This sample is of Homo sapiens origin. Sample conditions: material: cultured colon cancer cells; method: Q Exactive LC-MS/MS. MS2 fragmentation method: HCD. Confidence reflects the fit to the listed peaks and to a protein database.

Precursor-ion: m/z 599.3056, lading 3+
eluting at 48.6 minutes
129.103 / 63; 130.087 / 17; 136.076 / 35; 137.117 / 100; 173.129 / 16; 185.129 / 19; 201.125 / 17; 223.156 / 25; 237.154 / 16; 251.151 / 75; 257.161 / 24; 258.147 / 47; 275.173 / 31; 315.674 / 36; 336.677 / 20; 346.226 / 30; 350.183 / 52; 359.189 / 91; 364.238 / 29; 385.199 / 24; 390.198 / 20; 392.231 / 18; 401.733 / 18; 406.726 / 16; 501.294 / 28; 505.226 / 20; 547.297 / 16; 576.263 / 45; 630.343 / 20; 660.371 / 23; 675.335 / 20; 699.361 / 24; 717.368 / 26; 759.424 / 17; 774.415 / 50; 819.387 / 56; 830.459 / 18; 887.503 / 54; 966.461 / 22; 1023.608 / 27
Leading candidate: HLLHESLFGSVADDQK
Match probability: 99%
Alternatives: none in contention
Calculated monoisotopic mass: 1794.8901 Da
Precursor mass error: +2.7 ppm
Intensity explained: 67%
Bond coverage: 12 of 15
Precursor neutral mass: 1794.895 Da
Stretches of unproven order: H1-L2, G9-S10, Q15-K16
Peaks accounted for: 129.103 [y1-H2O], 130.087 [y1-NH3], 173.129 [int(SL-CO)], 201.125 [int(SL)], 223.156 [a2], 251.151 [b2], 257.161 [y2-H2O], 258.147 [y2-NH3], 275.173 [y2], 315.674 [b5++], 346.226 [b3-H2O], 350.183 [b6-H2O++], 359.189 [b6++], 364.238 [b3], 390.198 [y3], 406.726 [b7-H2O++], 501.294 [b4], 505.226 [y4], 576.263 [y5], 630.343 [b5], 675.335 [y6], 699.361 [b6-H2O], 717.368 [b6], 819.387 [y8], 830.459 [b7], 966.461 [y9]